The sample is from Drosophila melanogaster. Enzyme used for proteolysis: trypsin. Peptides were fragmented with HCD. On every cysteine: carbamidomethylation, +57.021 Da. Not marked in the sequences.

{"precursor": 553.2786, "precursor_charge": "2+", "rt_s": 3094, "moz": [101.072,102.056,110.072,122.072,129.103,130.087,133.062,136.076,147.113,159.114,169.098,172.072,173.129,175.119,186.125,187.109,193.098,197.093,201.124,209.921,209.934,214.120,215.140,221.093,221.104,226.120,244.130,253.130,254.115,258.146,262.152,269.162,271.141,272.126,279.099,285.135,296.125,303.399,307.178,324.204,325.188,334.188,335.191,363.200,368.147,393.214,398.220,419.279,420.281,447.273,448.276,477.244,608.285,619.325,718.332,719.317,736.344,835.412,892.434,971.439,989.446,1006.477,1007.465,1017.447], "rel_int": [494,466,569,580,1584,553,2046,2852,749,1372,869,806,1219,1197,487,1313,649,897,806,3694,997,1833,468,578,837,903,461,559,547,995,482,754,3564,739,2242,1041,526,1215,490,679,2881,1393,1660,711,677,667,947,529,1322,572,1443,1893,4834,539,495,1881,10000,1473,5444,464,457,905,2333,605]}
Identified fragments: 175.119: y1 +R; 262.152: y2 +S; 363.200: y3 +T; 477.244: y4 +N; 608.285: y5 +M; 736.344: y6 +Q; 835.412: y7 +V; 892.434: y8 +G; 1006.477: y9 +N; 214.120: b2 +VN; 271.141: b3 +G; 718.332: y6-H2O; 719.317: y6-NH3; 989.446: y9-NH3; 197.093: b2-NH3; 253.130: b3-H2O; 254.115: b3-NH3; 186.125: a2; 172.072: internal-NG; 101.072: immonium Q
Assignment: VNGVQMNTSR, 99%
Modifications: none | Calculated mass: 1104.5346 Da | Cleavages seen: 9 of 9 | Residues the ladder does not order: none